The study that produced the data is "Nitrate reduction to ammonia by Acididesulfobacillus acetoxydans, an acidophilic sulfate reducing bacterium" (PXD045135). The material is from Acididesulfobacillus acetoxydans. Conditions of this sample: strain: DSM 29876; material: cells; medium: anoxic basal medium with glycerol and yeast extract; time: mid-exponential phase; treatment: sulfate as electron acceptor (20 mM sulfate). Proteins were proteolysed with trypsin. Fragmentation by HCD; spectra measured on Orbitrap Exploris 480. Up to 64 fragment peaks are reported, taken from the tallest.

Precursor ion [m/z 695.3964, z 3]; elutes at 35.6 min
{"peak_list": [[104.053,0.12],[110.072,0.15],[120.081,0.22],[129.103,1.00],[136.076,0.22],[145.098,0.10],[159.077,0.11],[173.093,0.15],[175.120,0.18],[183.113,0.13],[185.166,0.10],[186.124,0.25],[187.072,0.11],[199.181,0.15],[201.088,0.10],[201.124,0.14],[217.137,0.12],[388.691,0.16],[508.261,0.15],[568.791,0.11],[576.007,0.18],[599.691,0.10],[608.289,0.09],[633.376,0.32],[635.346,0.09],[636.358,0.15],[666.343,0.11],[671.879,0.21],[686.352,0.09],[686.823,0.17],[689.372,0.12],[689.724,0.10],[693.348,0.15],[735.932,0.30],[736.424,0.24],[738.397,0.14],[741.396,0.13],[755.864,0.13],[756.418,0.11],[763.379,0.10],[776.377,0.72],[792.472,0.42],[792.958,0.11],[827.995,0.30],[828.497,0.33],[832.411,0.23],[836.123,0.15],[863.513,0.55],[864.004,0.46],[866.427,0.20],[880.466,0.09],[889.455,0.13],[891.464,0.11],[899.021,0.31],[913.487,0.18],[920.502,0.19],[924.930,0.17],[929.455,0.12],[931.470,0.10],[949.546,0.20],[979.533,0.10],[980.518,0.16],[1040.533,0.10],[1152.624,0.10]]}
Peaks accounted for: {"636.358": "y11^2", "671.879": "y12^2", "735.932": "y13^2", "792.472": "y14^2", "827.995": "y15^2", "863.513": "y16^2", "899.021": "y17^2", "599.691": "y17^3", "949.546": "y18^2", "187.072": "b2", "159.077": "a2", "689.724": "parent-17^3", "828.497": "y15^2 13C"}
Ranked matches: {"DATAAALKAIQSTVRRQLNG": "very likely"}
Modified residues: none | Theoretical neutral mass: 2083.1498 Da | Precursor mass error: +8.4 ppm | Explained intensity: 26% | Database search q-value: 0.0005 | Species: Acididesulfobacillus acetoxydans | Precursor neutral mass: 2083.167 Da | Residues the ladder does not order: D1-A2, I10-G20